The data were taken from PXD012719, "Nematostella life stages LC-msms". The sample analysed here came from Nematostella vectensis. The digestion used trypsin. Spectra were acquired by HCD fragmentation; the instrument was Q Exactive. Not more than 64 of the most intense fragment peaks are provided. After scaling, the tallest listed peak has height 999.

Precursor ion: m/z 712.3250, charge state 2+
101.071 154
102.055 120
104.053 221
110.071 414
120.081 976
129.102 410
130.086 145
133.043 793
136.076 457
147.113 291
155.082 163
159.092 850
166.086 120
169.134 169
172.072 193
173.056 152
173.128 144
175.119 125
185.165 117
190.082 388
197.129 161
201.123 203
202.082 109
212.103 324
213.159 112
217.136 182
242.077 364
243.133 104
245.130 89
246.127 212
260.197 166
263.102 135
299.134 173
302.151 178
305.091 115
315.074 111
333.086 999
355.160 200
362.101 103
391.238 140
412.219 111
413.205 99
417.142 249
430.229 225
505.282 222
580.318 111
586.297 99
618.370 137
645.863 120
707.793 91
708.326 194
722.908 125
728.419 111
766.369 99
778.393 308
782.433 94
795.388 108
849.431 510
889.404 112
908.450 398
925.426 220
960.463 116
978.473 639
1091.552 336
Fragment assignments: 147.11 y1 +K; 260.20 y2 +L; 391.24 y3 +M; 505.28 y4 +N; 618.37 y5 +L; 778.39 y6 +C(cam); 849.43 y7 +A; 978.47 y8 +E; 1091.55 y9 +L; 173.06 b2 +DG; 333.09 b3 +C(cam); 129.10 y1-18; 130.09 y1-17; 960.46 y8-18; 315.07 b3-18; 305.09 a3; 102.06 imm. E; 104.05 imm. M; 133.04 imm. C(cam)
Best hit: DGC(cam)LEAC(cam)LNMLK, high, 99%
Precursor mass error: +3.4 ppm
Explained intensity: 38%
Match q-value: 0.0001
Source protein: Uncharacterized protein (NEMVEDRAFT_v1g238452, A7RI49)
Protein's organism: Nematostella vectensis
Precursor neutral mass: 1422.635 Da
Order not shown by the fragments: D1-G2